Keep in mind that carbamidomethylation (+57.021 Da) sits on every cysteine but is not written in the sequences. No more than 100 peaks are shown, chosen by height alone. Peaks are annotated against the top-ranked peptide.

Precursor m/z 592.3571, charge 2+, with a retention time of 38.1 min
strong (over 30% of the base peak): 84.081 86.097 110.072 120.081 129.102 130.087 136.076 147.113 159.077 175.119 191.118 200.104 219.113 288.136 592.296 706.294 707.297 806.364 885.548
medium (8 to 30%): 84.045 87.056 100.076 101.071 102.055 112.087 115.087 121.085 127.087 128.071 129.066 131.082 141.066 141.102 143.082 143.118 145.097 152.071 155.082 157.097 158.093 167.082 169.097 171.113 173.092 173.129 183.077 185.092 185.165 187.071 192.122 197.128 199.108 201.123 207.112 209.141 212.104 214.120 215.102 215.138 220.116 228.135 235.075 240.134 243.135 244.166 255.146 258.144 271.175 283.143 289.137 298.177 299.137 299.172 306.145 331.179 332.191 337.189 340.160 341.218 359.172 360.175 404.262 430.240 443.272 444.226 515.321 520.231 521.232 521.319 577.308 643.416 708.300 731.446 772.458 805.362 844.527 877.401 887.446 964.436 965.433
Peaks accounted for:
mz,ion
147.113,y1 +K
515.321,y5
643.416,y6 +K
772.458,y7 +E
885.548,y8 +L
443.272,y8^2
521.319,y10^2 +GV
143.082,b2 +AA
200.104,b3 +G
299.172,b4 +V
129.102,y1-H2O
130.087,y1-NH3
115.087,a2
271.175,a4
84.045,immonium E-H2O
84.081,immonium K-NH3
86.097,immonium L/I
102.055,immonium E
Interpretation: AAGVLEKPATVK, probability 0.99
Modified residues: none
Chemical formula: C53H94N14O16
Error: +2.0 ppm
Share of listed intensity explained: 26%
Cleavages seen: 7 of 11
Observed mass: 1182.700 Da
Order not shown by the fragments: P8-V11
Likely also present: AFSAVGEGCQR, 2+, precursor 591.27. Ions: y1 175.119, b2 219.113, b3 306.145, y4 520.231, y6 706.294, y7 805.362

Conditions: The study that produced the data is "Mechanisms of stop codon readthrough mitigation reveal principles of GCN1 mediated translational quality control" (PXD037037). The study's record names Caenorhabditis elegans and Homo sapiens. The protein sample was treated with trypsin for digestion. The mass spectrometer used was Q Exactive HF, with HCD as the fragmentation method.